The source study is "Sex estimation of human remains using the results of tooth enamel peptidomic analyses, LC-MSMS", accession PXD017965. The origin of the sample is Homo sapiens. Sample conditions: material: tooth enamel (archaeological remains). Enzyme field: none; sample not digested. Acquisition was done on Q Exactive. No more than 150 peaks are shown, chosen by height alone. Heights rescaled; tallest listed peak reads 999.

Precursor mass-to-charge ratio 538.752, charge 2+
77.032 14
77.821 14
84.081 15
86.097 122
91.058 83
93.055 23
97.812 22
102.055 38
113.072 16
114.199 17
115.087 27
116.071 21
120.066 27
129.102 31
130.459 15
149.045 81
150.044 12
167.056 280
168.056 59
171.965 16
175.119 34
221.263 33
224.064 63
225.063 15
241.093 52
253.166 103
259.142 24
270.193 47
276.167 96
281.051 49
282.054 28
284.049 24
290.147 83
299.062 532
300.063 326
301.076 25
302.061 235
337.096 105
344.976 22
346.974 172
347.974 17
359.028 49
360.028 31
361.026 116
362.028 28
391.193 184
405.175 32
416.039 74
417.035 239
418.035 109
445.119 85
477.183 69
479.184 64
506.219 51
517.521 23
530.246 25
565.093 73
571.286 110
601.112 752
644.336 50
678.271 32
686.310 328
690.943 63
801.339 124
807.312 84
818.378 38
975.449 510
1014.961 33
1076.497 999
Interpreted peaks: 120.066 -> y_1, 276.167 -> y_2, 391.193 -> y_3, 506.219 -> y_4, 678.271 -> y_6, 807.312 -> y_7, 270.193 -> b_2, 571.286 -> b_5, 686.310 -> b_6, 801.339 -> b_7, 102.055 -> y_1-18, 259.142 -> y_2-17, 253.166 -> b_2-17, 1076.497 -> p, 86.097 -> imm(L/I)
Suggested sequence: IREGDDDRT (prob. 99%)
Molecular formula: C41H69N15O19; Intensity explained: 32%; Cleavages seen: 6 of 8; From protein: Clusterin (CLU, P10909); Protein's organism: Homo sapiens; Measured neutral mass: 1075.489 Da; Order not fixed by the main ion series: I1-R2, G4-D5